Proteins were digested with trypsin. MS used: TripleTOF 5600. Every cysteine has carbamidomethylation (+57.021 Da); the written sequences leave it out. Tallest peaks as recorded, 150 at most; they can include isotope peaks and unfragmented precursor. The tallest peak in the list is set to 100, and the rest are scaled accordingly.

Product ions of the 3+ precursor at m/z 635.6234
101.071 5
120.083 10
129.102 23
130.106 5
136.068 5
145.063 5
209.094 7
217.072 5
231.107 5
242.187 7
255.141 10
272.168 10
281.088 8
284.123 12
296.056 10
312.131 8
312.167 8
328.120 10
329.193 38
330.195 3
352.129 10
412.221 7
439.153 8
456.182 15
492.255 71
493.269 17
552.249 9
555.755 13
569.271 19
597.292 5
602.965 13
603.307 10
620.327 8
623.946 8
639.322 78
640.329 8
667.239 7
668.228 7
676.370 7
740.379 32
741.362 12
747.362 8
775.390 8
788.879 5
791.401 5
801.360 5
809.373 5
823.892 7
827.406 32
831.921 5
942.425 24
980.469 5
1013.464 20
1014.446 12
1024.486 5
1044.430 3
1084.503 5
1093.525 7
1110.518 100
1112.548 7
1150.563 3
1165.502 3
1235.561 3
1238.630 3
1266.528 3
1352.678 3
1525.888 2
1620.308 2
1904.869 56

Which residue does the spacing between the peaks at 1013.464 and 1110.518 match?
The step is 97.054; proline (P) has residue mass 97.053 and matches it.

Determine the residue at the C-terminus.
R = arginine.

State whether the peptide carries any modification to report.
Yes. Modification list: phosphorylation on S4.

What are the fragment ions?
272.168 y2 +PR, 329.193 y3 +G, 492.255 y4 +Y, 639.322 y5 +F, 740.379 y6 +T, 827.406 y7 +S, 942.425 y8 +D, 1013.464 y9 +A, 1110.518 y10 +P, 555.755 y10^2, 1238.630 y11 +K, 823.892 y15^2, 145.063 b2 +SG, 667.239 b7, 1165.502 b12, 1266.528 b13 +T, 255.141 y2-17, 312.167 y3-17, 831.921 y16-98^2, 328.120 b4-98, 456.182 b6-98, 569.271 b7-98, 980.469 b11-98, 231.107 a3, 602.965 parent-98^3, 242.187 LK internal, 284.123 PAD internal, 412.221 KPAD internal, 120.083 imm. F, 330.195 y3+i, 640.329 y5+i

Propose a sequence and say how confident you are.
SGNS[+79.9663]GALKPADSTFYGPR - 95%

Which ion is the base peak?
Peak at m/z 1110.518, assigned y10: the last 10 residues (PADSTFYGPR), charge 1+.

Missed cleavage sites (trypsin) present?
No.

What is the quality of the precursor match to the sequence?
Computed m/z 635.6228, giving +1.0 ppm error.